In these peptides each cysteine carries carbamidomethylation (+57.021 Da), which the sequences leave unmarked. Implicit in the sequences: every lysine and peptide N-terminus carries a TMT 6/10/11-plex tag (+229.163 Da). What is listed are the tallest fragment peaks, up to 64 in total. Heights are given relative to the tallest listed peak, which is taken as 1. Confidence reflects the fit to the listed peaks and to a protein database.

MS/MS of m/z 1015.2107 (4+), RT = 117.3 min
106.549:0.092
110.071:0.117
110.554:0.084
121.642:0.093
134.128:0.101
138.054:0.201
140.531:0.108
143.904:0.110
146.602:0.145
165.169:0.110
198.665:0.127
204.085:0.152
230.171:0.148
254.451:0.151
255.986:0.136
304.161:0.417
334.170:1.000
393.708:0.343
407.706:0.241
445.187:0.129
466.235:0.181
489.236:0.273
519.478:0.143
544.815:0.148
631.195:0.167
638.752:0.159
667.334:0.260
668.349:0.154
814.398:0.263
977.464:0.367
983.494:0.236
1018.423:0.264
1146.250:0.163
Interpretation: GAHGDFYPFDGPGGTLAHAYEPGPGLGGDAHFDEDER [60%] or other [40%]
Ion assignments:
334.170	b5 2+
304.161	y2
977.464	b7
489.236	b7 2+
1018.423	y8
814.398	b6
667.334	b5
407.706	b6 2+
230.171	cleaved tag
110.071	imm. H

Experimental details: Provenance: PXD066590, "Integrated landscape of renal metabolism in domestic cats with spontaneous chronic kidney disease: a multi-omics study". Organism: Felis catus. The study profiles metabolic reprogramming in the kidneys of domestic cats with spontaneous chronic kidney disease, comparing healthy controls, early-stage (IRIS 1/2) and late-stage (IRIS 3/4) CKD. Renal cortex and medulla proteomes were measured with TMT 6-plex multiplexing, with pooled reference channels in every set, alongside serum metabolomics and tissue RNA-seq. Sample details: material: kidney cortex. Digestion of the proteins employed trypsin. MS instrument: Orbitrap Fusion Lumos.